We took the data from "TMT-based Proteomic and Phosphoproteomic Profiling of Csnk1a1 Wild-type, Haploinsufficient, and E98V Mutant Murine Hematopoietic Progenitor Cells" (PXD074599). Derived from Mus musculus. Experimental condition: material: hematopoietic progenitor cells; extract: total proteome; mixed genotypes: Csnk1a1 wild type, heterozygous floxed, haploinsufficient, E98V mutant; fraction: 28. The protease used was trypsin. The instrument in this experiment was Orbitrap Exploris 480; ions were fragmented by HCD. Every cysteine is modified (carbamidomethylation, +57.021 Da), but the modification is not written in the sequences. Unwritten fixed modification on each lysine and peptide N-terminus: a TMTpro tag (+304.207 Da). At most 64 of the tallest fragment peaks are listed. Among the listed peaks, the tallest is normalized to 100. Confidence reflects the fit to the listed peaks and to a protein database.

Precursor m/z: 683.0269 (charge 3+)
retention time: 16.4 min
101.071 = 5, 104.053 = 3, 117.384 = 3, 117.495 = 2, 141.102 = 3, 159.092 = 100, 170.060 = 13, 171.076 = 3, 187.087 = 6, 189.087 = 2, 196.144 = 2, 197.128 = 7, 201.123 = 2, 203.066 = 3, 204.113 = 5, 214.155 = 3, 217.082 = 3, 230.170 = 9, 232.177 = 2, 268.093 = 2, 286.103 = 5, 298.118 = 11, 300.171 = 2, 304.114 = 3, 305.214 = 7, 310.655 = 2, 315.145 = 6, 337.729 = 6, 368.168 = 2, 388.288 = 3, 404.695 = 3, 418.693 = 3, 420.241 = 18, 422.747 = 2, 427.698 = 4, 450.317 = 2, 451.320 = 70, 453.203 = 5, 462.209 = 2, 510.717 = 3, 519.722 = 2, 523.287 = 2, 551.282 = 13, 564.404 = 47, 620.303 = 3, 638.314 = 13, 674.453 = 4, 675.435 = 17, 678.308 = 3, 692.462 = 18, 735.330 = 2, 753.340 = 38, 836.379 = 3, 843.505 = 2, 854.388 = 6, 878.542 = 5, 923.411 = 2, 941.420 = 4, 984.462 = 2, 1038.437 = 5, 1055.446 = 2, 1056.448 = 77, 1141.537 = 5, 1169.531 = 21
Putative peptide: DMSDTSDLWQIK
Certainty: near certain
Close rivals: none close
PTMs: only the fixed ones; Formula: C77[13C]14H145N17[15N]4O29S; Calculated mass: 2046.0589 Da; Mass error: -0.0 ppm; Intensity explained: 81%; Backbone bonds with an ion: 11 of 11; Protein: Anaphase-promoting complex subunit 1 (Anapc1, P53995); Neutral mass: 2046.059 Da; Stretches of unproven order: none
Labelled peaks:
451.320 → y1
564.404 → y2
692.462 → y3
878.542 → y4
420.241 → b1
551.282 → b2
638.314 → b3
753.340 → b4
854.388 → b5
941.420 → b6
1056.448 → b7
1169.531 → b8
674.453 → y3-H2O
675.435 → y3-NH3
620.303 → b3-H2O
735.330 → b4-H2O
836.379 → b5-H2O
923.411 → b6-H2O
1038.437 → b7-H2O
523.287 → a2
1141.537 → a8
171.076 → internal-TS-H2O
189.087 → internal-TS
203.066 → internal-SD
217.082 → internal-DT
286.103 → internal-SDT-H2O
300.171 → internal-LW
304.114 → internal-SDT
315.145 → internal-WQ
101.071 → imm(Q)
104.053 → imm(M)
159.092 → imm(W)
305.214 → cleaved tag